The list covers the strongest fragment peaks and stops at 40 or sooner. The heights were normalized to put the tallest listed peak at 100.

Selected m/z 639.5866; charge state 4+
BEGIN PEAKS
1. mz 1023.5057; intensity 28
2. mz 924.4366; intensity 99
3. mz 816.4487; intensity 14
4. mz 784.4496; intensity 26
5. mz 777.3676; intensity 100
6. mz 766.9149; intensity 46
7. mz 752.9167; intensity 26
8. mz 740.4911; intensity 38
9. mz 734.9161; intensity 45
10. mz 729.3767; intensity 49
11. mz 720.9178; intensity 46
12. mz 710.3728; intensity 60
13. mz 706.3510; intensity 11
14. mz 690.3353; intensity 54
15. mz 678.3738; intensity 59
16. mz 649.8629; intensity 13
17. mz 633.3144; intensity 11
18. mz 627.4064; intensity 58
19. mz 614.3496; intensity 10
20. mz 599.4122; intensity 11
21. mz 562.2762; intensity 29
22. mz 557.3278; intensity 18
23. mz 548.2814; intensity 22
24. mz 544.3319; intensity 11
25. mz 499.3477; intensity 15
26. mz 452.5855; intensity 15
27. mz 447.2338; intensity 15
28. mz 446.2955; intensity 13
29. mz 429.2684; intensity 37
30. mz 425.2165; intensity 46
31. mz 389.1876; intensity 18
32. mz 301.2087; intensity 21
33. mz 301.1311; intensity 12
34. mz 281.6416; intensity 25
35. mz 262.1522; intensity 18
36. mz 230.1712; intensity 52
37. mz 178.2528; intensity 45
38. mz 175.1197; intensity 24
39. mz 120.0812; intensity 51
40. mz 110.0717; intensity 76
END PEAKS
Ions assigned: imm. H at 110.07, imm. F at 120.08, y1 at 175.12, intact tag at 230.17, y2 at 262.15, y4++ at 281.64, HY internal at 301.13, b1 at 301.21, y7++ at 389.19, y3 at 425.22, b2 at 429.27, K[+229.1629]EG internal at 544.33, b3 at 557.33, y4 at 562.28, b4 at 614.35, y5 at 633.31, y6 at 690.34, b9++ at 710.37, b5 at 729.38, b10++ at 766.91, y7 at 777.37, b11++ at 816.45, y8 at 924.44, y9 at 1023.51
Proposed peptides:
1. [+229.1629]-AQQGDM[+15.9949]K[+229.1629]EGLVFSGAHYSR (prob. 99%)
Mods: a TMT 6/10/11-plex tag on the N-terminus, oxidation on M6 and a TMT 6/10/11-plex tag on K7 | Chemical formula: C105[13C]8H177N29[15N]2O34S | Calculated mass: 2554.3004 Da | Precursor error: +6.6 ppm | Explained intensity: 67% | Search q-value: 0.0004 | Organism: Desulfitobacterium hafniense | Precursor neutral mass: 2554.317 Da | Residues whose order the peaks leave open: M6-G9

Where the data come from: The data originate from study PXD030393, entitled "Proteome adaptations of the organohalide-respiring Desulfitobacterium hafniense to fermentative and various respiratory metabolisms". In terms of species, the sample is from Desulfitobacterium hafniense DCB-2. Recorded for this sample: strain: DCB-2; material: cells; extract: OFF-Gel peptide fraction; fraction: 09. Proteolytic enzyme: trypsin. Instrument and fragmentation method: Orbitrap Fusion Lumos, HCD.